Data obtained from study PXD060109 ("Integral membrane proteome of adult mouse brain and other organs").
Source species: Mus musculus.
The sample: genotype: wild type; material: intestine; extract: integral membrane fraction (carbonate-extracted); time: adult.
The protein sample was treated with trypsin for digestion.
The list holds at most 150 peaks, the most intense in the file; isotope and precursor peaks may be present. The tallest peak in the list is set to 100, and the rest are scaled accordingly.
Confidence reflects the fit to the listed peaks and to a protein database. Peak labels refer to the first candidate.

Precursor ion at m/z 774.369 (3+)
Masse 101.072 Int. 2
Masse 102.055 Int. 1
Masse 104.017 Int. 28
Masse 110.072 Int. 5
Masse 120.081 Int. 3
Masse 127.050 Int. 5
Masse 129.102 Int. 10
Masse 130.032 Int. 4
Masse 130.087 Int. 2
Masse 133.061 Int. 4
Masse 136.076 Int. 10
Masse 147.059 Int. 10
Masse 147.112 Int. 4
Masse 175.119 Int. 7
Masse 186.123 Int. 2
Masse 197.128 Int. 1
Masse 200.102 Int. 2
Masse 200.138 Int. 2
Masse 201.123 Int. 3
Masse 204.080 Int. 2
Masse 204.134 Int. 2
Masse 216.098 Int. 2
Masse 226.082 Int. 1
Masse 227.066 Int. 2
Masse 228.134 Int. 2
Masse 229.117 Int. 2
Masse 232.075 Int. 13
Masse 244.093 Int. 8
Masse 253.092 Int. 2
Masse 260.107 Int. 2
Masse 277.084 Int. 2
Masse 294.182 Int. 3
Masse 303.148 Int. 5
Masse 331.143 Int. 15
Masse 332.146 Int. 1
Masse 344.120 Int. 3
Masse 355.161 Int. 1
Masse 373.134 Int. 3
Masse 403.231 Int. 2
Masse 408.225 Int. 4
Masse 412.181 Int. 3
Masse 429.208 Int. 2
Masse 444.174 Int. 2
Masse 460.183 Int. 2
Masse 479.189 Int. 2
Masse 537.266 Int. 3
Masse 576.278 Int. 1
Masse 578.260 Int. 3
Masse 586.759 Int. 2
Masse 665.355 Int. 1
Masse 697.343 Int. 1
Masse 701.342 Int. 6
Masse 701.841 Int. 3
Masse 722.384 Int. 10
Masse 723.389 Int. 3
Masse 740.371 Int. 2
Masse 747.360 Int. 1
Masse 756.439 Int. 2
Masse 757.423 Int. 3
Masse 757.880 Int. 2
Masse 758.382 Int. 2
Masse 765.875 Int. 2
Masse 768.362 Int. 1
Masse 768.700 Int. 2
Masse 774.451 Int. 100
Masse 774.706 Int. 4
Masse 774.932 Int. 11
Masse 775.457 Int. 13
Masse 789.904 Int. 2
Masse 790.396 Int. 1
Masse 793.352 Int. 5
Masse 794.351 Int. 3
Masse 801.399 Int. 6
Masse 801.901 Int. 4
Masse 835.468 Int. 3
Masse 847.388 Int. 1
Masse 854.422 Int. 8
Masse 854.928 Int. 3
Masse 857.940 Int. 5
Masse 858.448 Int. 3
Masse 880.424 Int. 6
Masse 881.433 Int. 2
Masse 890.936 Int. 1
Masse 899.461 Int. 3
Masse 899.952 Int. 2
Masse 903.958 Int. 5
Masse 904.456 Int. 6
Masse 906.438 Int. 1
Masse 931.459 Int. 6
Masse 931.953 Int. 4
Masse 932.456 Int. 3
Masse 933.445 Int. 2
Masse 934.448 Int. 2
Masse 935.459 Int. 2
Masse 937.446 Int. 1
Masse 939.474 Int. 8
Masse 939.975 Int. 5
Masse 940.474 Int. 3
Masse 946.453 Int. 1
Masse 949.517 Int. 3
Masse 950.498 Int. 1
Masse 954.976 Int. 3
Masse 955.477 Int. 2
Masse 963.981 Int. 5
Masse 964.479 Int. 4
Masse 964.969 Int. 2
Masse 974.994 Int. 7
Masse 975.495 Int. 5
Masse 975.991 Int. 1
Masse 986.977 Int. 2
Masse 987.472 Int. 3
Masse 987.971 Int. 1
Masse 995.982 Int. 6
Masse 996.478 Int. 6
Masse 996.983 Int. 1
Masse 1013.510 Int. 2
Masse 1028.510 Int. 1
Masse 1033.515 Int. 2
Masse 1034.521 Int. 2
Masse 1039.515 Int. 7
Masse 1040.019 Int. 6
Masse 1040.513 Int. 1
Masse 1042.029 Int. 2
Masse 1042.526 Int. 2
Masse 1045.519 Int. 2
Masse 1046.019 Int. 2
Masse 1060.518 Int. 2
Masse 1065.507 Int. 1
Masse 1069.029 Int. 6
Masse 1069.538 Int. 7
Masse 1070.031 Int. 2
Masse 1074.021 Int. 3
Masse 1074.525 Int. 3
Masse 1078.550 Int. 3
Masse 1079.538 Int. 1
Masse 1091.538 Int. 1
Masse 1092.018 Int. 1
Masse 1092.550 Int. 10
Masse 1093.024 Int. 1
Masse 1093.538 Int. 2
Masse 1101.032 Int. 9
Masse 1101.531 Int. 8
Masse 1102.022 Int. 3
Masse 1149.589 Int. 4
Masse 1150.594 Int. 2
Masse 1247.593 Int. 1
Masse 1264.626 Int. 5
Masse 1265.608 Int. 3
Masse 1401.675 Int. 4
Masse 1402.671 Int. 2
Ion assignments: [(147.112, "y1+ +K"), (294.182, "y2+ +F"), (408.225, "y3+ +N"), (537.266, "y4+ +E"), (665.355, "y5+ +K"), (722.384, "y6+ +G"), (835.468, "y7+ +I"), (949.517, "y8+ +N"), (1078.550, "y9+ +E"), (1149.589, "y10+ +A"), (1264.626, "y11+ +D"), (1401.675, "y12+ +H"), (701.342, "y12++"), (757.880, "y13++ +L"), (801.399, "y14++ +S"), (857.940, "y15++ +L"), (931.459, "y16++ +M[Oxidation]"), (995.982, "y17++ +E"), (1045.519, "y18++ +V"), (697.343, "y18+++"), (1074.021, "y19++ +G"), (232.075, "b2+ +C[Propionamide]G"), (331.143, "b3+ +V"), (460.183, "b4+ +E"), (586.759, "b10++"), (129.102, "y1-H2O+"), (130.087, "y1-NH3+"), (1247.593, "y11-NH3+"), (899.461, "y16-CH4SO++"), (963.981, "y17-CH4SO++"), (986.977, "y17-H2O++"), (1013.510, "y18-CH4SO++"), (1042.029, "y19-CH4SO++"), (1065.507, "y19-NH3++"), (147.059, "a1+"), (204.080, "a2+"), (303.148, "a3+"), (768.362, "prec-H2O+++"), (768.700, "prec-NH3+++"), (429.208, "internal GKEN"), (102.055, "Imm-E"), (110.072, "Imm-H"), (120.081, "Imm-F"), (332.146, "b3+ 13C"), (701.841, "y12++ 13C"), (723.389, "y6+ 13C"), (758.382, "y13++ 13C"), (801.901, "y14++ 13C"), (858.448, "y15++ 13C"), (931.953, "y16++ 13C"), (932.456, "y16++ 13C2"), (964.479, "y17-CH4SO++ 13C"), (987.472, "y17-H2O++ 13C"), (987.971, "y17-H2O++ 13C2"), (996.478, "y17++ 13C"), (996.983, "y17++ 13C2"), (1042.526, "y19-CH4SO++ 13C"), (1046.019, "y18++ 13C"), (1074.525, "y19++ 13C"), (1150.594, "y10+ 13C"), (1402.671, "y12+ 13C")]
Possible identities:
1. C[Propionamide]GVEM[Oxidation]LSLHDAENIGKENFK	90%
Formula: C98H157N27O34S2
Calculated mass: 2320.0828 Da
Intensity explained: 35%
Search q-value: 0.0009
Protein match: Long-chain-fatty-acid--CoA ligase 5 (Acsl5, Q8JZR0)
Residues: 226-245
Organism: Mus musculus
Stretches of unproven order: none